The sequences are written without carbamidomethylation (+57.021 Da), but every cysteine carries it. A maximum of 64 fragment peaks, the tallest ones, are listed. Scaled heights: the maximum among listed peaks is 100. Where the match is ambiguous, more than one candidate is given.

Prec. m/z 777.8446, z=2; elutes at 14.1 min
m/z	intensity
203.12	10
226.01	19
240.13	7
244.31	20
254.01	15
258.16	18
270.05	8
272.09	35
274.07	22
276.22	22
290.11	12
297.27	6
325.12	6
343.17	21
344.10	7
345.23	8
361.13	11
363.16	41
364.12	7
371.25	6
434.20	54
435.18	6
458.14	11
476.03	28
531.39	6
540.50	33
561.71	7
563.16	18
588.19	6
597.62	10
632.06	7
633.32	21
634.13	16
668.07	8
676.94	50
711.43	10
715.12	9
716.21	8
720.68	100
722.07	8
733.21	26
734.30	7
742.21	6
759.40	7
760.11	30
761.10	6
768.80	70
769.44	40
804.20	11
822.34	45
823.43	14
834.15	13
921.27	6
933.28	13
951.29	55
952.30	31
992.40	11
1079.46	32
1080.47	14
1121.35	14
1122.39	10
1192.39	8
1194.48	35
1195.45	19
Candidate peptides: {"DSSADKETSAEASEK": "99%"}
Modified residues: none; Elemental formula: C60H99N17O31; Calculated monoisotopic mass: 1553.6693 Da; Backbone bonds with an ion: 13 of 14; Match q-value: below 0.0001; Taxon: Bacillus subtilis; Stretches of unproven order: E14-K15
Identified fragments: 276.22 = y(2); 363.16 = y(3); 434.20 = y(4); 563.16 = y(5); 822.34 = y(8); 951.29 = y(9); 1079.46 = y(10); 540.50 = y(10)^2+; 1194.48 = y(11); 633.32 = y(12)^2+; 676.94 = y(13)^2+; 720.68 = y(14)^2+; 203.12 = b(2); 290.11 = b(3); 476.03 = b(5); 733.21 = b(7); 834.15 = b(8); 921.27 = b(9); 992.40 = b(10); 1121.35 = b(11); 1192.39 = b(12); 258.16 = y(2)-H2O; 345.23 = y(3)-H2O; 933.28 = y(9)-H2O; 531.39 = y(10)-H2O^2+; 711.43 = y(14)-H2O^2+; 272.09 = b(3)-H2O; 343.17 = b(4)-H2O; 458.14 = b(5)-H2O; 361.13 = b(4) or y(7)^2+; 768.80 = parent-H2O^2+; 364.12 = y(3) iso1; 435.18 = y(4) iso1; 734.30 = b(7) iso1; 823.43 = y(8) iso1; 952.30 = y(9) iso1; 1080.47 = y(10) iso1; 1122.39 = b(11) iso1; 1195.45 = y(11) iso1

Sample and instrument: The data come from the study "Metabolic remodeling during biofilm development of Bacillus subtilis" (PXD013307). The specimen is from Bacillus subtilis subsp. subtilis NCIB 3610 = ATCC 6051 = DSM 10. Recorded for this sample: strain: NCIB 3610; material: pellicle biofilm cells; time: 32 h. The protein sample was treated with trypsin for digestion. MS2 fragmentation method: HCD. The fragment scans are low resolution (about ±0.5 m/z).